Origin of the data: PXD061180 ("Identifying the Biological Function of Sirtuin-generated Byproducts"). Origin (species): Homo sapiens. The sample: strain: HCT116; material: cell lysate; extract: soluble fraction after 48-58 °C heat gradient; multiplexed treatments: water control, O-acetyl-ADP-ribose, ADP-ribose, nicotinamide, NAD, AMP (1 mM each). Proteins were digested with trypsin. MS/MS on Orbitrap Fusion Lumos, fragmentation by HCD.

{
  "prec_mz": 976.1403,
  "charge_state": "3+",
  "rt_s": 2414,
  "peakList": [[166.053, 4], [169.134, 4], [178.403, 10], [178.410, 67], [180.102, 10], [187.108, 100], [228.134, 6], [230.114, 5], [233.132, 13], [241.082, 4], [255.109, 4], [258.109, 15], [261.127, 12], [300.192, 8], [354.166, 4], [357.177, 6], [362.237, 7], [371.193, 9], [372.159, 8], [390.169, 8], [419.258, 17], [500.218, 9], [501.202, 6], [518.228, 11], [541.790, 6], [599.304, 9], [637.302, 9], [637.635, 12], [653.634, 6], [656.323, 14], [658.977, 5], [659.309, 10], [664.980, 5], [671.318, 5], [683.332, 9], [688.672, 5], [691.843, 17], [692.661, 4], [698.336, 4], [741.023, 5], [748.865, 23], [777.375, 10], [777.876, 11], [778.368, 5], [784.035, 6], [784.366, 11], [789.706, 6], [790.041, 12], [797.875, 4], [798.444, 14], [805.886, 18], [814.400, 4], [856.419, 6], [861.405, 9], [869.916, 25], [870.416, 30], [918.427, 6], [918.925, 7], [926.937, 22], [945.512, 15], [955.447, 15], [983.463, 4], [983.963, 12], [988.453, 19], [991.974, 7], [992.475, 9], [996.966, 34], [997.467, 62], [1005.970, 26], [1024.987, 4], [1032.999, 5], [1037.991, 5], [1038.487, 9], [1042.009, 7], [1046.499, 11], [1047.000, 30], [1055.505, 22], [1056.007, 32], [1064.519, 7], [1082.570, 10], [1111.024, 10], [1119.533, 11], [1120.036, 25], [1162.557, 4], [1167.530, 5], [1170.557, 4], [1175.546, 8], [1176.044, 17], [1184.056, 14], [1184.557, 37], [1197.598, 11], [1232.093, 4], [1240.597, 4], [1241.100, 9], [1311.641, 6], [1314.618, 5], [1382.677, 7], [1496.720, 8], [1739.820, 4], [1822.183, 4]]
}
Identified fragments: 187.108 = y2; 300.192 = y3; 362.237 = b1; 419.258 = b2; 798.444 = b6; 945.512 = b7; 1082.570 = b8; 541.790 = b8^2+; 1197.598 = b9; 599.304 = b9^2+; 1311.641 = b10; 656.323 = b10^2+; 1382.677 = b11; 691.843 = b11^2+; 1496.720 = b12; 748.865 = b12^2+; 777.375 = b13^2+; 805.886 = b14^2+; 869.916 = b15^2+; 926.937 = b16^2+; 955.447 = b17^2+; 1005.970 = b18^2+; 1055.505 = b19^2+; 1119.533 = b20^2+; 1184.056 = b21^2+; 1240.597 = b22^2+; 683.332 = b11-NH3^2+; 861.405 = b15-NH3^2+; 918.427 = b16-NH3^2+; 996.966 = b18-H2O^2+; 997.467 = b18-NH3^2+; 1046.499 = b19-H2O^2+; 1047.000 = b19-NH3^2+; 1111.024 = b20-NH3^2+; 1175.546 = b21-NH3^2+; 1232.093 = b22-NH3^2+; 228.134 = internal VQ; 230.114 = internal QE-CO; 233.132 = internal IM(+15.99)-CO; 258.109 = internal QE; 261.127 = internal IM(+15.99); 357.177 = internal VQE; 371.193 = internal QEI; 372.159 = internal EIM(+15.99)-H2O; 390.169 = internal EIM(+15.99); 518.228 = internal QEIM(+15.99); 777.876 = b13^2+ iso1; 870.416 = b15^2+ iso1; 918.925 = b16-NH3^2+ iso1; 1056.007 = b19^2+ iso1; 1120.036 = b20^2+ iso1; 1176.044 = b21-NH3^2+ iso1; 1184.557 = b21^2+ iso1; 1241.100 = b22^2+ iso1
Proposed peptides:
  (+304.21)-GGPPGQFHDNANGGQNGTVQEIM(+15.99)IPA - confident, 99%
Mods: a TMTpro tag on the N-terminus and oxidation on M23
Elemental formula: C118[13C]7H193N35[15N]2O42S
Monoisotopic mass: 2925.4000 Da
Explained intensity: 71%
From protein: Far upstream element-binding protein 2 (KHSRP, Q92945)
Position in protein: 217-242
Species: Homo sapiens
Termini: one end was not made by the enzyme